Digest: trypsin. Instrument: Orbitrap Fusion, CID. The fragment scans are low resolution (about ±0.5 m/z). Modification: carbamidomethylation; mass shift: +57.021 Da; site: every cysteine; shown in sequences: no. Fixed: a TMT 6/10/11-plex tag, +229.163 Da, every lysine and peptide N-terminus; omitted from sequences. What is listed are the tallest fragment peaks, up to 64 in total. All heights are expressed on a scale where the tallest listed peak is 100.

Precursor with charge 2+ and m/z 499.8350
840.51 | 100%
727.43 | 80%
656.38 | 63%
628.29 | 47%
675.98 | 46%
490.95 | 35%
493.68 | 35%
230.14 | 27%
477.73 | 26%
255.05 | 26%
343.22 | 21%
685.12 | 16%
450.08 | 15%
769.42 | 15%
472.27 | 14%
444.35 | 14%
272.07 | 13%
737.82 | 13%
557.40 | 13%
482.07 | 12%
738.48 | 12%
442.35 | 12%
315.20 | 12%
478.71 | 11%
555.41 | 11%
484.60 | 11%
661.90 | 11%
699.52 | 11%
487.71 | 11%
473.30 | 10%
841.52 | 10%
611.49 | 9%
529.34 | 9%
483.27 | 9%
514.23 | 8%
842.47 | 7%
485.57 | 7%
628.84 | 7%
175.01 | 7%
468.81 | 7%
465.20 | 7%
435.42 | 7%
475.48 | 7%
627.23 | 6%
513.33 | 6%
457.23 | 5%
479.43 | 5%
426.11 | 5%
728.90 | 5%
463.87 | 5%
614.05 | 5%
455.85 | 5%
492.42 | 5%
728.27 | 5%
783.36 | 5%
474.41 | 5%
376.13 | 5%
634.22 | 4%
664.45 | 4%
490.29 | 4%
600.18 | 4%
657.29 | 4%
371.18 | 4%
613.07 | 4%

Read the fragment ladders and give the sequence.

The precursor is at m/z 499.8350, its charge is 2+, and its neutral mass is 997.655 Da.

y-ion series, C-terminus onward, starting at 19.018 (water plus a proton):
y1 175.01: +155.99 = R
y2 272.07: +97.06 = P
y3 371.18: +99.11 = V
y4 442.35: +71.17 = A
y5 555.41: +113.06 = L/I
y6 656.38: +100.97 = T
What remains between the final y ion and the whole peptide (MH+)? 342.28 = L/I with the terminal +229.16

b series, N-terminal residue first, counted from a proton (1.007):
b1 343.22: +342.21 = L/I with the terminal +229.16
b2 444.35: +101.13 = T
b3 557.40: +113.05 = L/I
b4 628.29: +70.89 = A
b5 727.43: +99.14 = V
The whole peptide (MH+ - H2O) lies 253.22 above the last b ion, matching maybe P + R; order not shown

Result: ITIAVPR, 997.649 Da (calculated). Caveat: nothing in these steps tells L from I.

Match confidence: 0.99
Matched peaks:
175.01 y1
255.05 y2-NH3
272.07 y2
315.20 a1
343.22 b1
371.18 y3
442.35 y4
444.35 b2
490.95 parent-H2O 2+
529.34 a3
555.41 y5
557.40 b3
628.29 b4
656.38 y6
657.29 y6 M+1
727.43 b5
728.27 b5 M+1